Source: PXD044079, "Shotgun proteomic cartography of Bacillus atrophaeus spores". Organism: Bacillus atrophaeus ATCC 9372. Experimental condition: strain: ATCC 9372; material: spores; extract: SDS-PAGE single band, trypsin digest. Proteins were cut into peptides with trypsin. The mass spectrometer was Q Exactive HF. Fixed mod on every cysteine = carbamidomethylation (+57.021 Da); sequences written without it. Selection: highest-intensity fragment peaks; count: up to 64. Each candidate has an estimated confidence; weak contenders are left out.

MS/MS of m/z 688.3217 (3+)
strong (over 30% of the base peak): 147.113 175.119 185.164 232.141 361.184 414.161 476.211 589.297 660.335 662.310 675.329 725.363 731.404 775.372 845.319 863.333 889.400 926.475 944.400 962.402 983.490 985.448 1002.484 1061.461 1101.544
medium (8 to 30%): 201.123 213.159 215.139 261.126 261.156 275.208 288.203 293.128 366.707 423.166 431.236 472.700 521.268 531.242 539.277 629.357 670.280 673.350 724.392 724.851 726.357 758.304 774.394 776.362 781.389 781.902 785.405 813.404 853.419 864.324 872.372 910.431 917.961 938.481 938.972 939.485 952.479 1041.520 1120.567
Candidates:
* HYVCDTSVVLNDALDEGR (99%)
Modified residues: only the fixed ones; Molecular formula: C86H135N25O32S; Precursor error: +0.3 ppm; Intensity explained: 51%; Bond coverage: 11 of 17; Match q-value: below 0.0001; Protein: Adenylosuccinate synthetase (purA, A0ABM5M3I2); Position in protein: 198-215; Measured neutral mass: 2061.943 Da
Fragment annotation: 175.119 y(1) | 185.164 internal-VL-CO | 213.159 internal-VL | 232.141 y(2) | 361.184 y(3) | 423.166 b(7)-H2O++ | 472.700 b(8)-H2O++ | 476.211 y(4) | 531.242 b(9)++ | 589.297 y(5) | 660.335 y(6) | 758.304 b(6)-H2O | 775.372 y(7) | 845.319 b(7)-H2O | 863.333 b(7) | 872.372 y(8)-NH3 | 889.400 y(8) | 944.400 b(8)-H2O | 962.402 b(8) | 985.448 y(9)-NH3 | 1002.484 y(9) | 1061.461 b(9) | 1101.544 y(10)